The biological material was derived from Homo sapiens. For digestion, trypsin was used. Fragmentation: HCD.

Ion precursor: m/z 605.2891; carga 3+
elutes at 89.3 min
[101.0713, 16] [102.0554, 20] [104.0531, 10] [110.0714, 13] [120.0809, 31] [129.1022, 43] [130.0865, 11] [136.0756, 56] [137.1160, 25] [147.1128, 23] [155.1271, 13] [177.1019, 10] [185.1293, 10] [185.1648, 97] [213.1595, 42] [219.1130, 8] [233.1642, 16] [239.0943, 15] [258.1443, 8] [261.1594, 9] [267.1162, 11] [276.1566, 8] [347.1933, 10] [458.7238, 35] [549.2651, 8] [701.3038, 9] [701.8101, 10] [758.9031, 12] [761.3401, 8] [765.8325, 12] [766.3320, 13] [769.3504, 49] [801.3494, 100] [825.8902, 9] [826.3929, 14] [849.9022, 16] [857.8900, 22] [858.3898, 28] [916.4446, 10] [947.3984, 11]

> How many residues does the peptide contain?
Residues: 15.

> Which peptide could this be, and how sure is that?
VLAEM(+15.99)REQYEAMAEK [0.90] / VLAEMREQYEAM(+15.99)AEK [0.10]
The peaks do not settle the modification site.

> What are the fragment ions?
101.0713 is immonium Q | 102.0554 is immonium E | 104.0531 is immonium M | 129.1022 is y1-18 | 130.0865 is y1-17 | 136.0756 is immonium Y | 147.1128 is y1 | 185.1293 is int. LA | 185.1648 is a2 | 213.1595 is b2 | 258.1443 is y2-18 | 276.1566 is y2 | 347.1933 is y3 | 549.2651 is y5 | 701.3038 is y11(2+) | 701.8101 is y11(2+) iso1 | 761.3401 is b13-17(2+) | 765.8325 is y12(2+) | 766.3320 is y12(2+) iso1 | 769.3504 is y13-64(2+) | 801.3494 is y13(2+) | 825.8902 is y14-64(2+) | 826.3929 is y14-64(2+) iso1 | 857.8900 is y14(2+) | 858.3898 is y14(2+) iso1

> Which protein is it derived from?
Keratin, type I cytoskeletal 15 (KRT15, P19012), residues 274 to 288.

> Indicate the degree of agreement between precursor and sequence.
The expected m/z is 605.2868, making the error +3.8 ppm.

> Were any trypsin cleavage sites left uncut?
1 missed, following R6.

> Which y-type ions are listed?
y1, y2, y3, y5, y11, y12, y13 and y14.